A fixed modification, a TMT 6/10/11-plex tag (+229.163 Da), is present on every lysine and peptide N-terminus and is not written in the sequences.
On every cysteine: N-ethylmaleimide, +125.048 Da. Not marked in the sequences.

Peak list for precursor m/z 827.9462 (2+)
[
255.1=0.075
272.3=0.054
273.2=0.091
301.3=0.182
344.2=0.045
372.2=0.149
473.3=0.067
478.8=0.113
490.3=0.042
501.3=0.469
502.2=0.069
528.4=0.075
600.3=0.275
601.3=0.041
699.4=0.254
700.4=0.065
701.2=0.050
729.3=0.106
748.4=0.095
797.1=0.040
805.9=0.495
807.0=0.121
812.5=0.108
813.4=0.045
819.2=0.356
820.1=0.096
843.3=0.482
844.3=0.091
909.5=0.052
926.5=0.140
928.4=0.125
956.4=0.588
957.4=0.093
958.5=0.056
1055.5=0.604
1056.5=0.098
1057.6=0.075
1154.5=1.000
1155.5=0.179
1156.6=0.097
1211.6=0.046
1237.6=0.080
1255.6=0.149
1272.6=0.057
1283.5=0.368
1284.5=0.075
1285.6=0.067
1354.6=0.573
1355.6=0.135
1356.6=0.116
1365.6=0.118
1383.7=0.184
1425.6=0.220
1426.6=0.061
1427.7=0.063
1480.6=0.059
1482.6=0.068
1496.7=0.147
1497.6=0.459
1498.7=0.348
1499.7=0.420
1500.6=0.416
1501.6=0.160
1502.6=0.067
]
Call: AAECNIVVTQPR (99%)
Mods: only the fixed ones | Elemental formula: C68[13C]4H120N19[15N]O22S | Calculated mass: 1653.8711 Da | Mass error: +4.1 ppm | Intensity explained: 65% | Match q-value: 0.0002 | From protein: ATP-dependent RNA helicase A (Dhx9, O70133) | Location: 437-448 | Species: Mus musculus | Measured neutral mass: 1653.878 Da | Stretches of unproven order: V8-T9
Peaks accounted for:
y2+: 272.3
y5+: 600.3
y6+: 699.4
y7+: 812.5
y8+: 926.5
y9+: 1154.5
y10+: 1283.5
y11+: 1354.6
b1+: 301.3
b2+: 372.2
b4+: 729.3
b5+: 843.3
b6+: 956.4
b7+: 1055.5
b9+: 1255.6
b10+: 1383.7
b11+: 1480.6
y2-NH3+: 255.1
y8-NH3+: 909.5
b9-H2O+: 1237.6
b10-H2O+: 1365.6
a1+: 273.2
a2+: 344.2
a3+: 473.3
a6+: 928.4
b3+ or y4+: 501.3
p-H2O++: 819.2
y5+ 13C: 601.3
y6+ 13C: 700.4
y7+ 13C: 813.4
b5+ 13C: 844.3
b6+ 13C: 957.4
b7+ 13C: 1056.5
y9+ 13C: 1155.5
y10+ 13C: 1284.5
y11+ 13C: 1355.6

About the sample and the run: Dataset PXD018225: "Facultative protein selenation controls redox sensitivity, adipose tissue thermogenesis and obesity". Sample source (organism): Mus musculus. Digest: trypsin. Instrument = LTQ Orbitrap Velos; fragmentation = CID. Expect fragment mass errors of up to 0.5 m/z.